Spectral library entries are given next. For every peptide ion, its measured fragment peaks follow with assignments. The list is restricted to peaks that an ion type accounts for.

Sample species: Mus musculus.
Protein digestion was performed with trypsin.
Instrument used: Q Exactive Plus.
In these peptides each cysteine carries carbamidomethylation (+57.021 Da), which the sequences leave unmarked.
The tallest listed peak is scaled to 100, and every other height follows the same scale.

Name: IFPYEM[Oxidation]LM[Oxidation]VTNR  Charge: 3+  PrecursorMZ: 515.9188
```
> 120.081; 100.00 = imm(F)
> 136.076; 30.91 = imm(Y)
> 175.119; 48.42 = y1
> 233.164; 61.58 = a2
> 261.160; 7.93 = b2
> 289.160; 6.36 = y2
> 390.165; 16.23 = internal PYE
> 390.209; 28.02 = y3
> 489.278; 39.35 = y4
> 537.204; 22.39 = internal PYEM[Oxidation]
> 572.312; 20.73 = y5-CH4SO
> 636.312; 12.73 = y5
> 650.287; 18.08 = internal PYEM[Oxidation]L
> 749.403; 6.98 = y6
> 832.433; 7.60 = y7-CH4SO
> 961.479; 19.13 = y8-CH4SO
> 1025.474; 6.11 = y8
> 1124.546; 4.77 = y9-CH4SO
```
Confidence: 0.99

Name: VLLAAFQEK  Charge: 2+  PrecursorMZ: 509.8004
```
> 72.081; 53.27 = imm(V)
> 84.045; 4.21 = imm(E-H2O)
> 84.081; 5.22 = imm(K-NH3)
> 86.097; 100.00 = imm(L/I)
> 101.071; 4.58 = imm(Q)
> 102.055; 5.21 = imm(E)
> 120.081; 40.70 = imm(F)
> 129.102; 6.04 = y1-H2O
> 130.086; 2.72 = y1-NH3
> 147.112; 6.40 = y1
> 157.133; 4.80 = internal LA-CO
> 185.129; 5.99 = internal LA
> 185.164; 51.71 = a2
> 191.117; 5.25 = internal AF-CO
> 199.180; 15.20 = internal LL-CO
> 213.159; 32.40 = b2
> 219.112; 2.84 = internal AF
> 227.175; 10.28 = internal LL
> 256.164; 3.80 = internal LAA
> 258.108; 3.25 = internal QE
> 258.144; 3.11 = y2-H2O
> 276.131; 6.60 = internal FQ
> 326.243; 3.42 = b3
> 338.180; 2.90 = y6-H2O++
> 347.170; 2.88 = internal AFQ
> 386.205; 4.97 = y3-H2O
> 387.188; 5.88 = y3-NH3
> 404.214; 5.95 = y3
> 551.282; 10.53 = y4
> 622.319; 15.92 = y5
> 693.354; 24.19 = y6
> 806.440; 27.56 = y7
> 919.513; 3.21 = y8
```
Confidence: 0.99

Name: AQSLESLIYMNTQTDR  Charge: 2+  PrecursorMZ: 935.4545
```
> 136.075; 4.15 = imm(Y)
> 172.108; 4.01 = a2
> 173.127; 4.79 = internal SL-CO
> 175.119; 24.78 = y1
> 183.075; 5.59 = b2-NH3
> 200.103; 22.75 = b2
> 201.123; 7.87 = internal SL
> 269.124; 20.34 = b3-H2O
> 287.133; 14.28 = b3
> 330.165; 8.67 = internal SLE
> 382.208; 6.29 = b4-H2O
> 598.284; 4.73 = b6-H2O
> 729.376; 4.93 = b7
> 734.342; 18.52 = y6
> 865.379; 23.71 = y7
> 1011.416; 4.89 = y8-NH3
> 1028.445; 100.00 = y8
> 1141.530; 64.99 = y9
> 1254.617; 19.40 = y10
> 1341.638; 29.59 = y11
> 1470.690; 32.15 = y12
> 1670.802; 8.54 = y14
```
Confidence: 0.99

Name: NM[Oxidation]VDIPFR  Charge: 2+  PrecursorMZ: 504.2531
```
> 120.081; 100.00 = imm(F)
> 175.119; 27.98 = y1
> 198.086; 4.92 = b2-CH4SO
> 262.085; 33.26 = b2
> 402.211; 11.24 = y3-NH3
> 419.241; 32.41 = y3
> 532.323; 41.15 = y4
> 647.348; 52.83 = y5
> 746.420; 38.81 = y6
```
Confidence: 0.99